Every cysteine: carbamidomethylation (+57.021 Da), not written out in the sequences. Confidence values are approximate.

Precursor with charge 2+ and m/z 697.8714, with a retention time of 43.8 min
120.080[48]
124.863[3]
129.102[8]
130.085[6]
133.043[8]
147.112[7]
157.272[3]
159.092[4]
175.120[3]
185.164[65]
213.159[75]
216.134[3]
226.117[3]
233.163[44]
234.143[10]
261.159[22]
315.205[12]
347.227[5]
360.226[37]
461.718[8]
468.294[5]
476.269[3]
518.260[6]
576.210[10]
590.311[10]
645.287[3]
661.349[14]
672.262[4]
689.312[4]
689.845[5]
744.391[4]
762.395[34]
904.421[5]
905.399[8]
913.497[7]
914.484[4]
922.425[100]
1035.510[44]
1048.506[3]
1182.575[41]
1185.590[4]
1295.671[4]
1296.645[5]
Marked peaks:
y1 147.112
y2 234.143
y3 347.227
y4 476.269
y5 590.311
y6 661.349
y7 762.395
y8 922.425
y8++ 461.718
y9 1035.510
y9++ 518.260
y10 1182.575
y11 1295.671
b2 213.159
b3 360.226
b9 1048.506
y1-H2O 129.102
y1-NH3 130.085
y2-H2O 216.134
y7-H2O 744.391
y8-H2O 904.421
y8-NH3 905.399
a2 185.164
int LF-CO 233.163
int LF 261.159
imm F 120.080
imm C(cam) 133.043
Best candidate: VLFICTANEISK, 99%
Formula: C62H103N15O19S
Calculated monoisotopic mass: 1393.7275 Da
Error: +0.5 ppm
Backbone bonds with an ion: 11 of 11
Protein's organism: Caenorhabditis elegans
Observed mass: 1393.728 Da

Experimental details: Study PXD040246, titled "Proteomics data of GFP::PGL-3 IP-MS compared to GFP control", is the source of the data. Sample organism: Caenorhabditis elegans. The sample: material: embryos; treatment: heat stress (26 °C); extract: GFP-Trap immunoprecipitation. Digestion enzyme: trypsin. MS2 spectra: HCD, acquired on Orbitrap Exploris 480.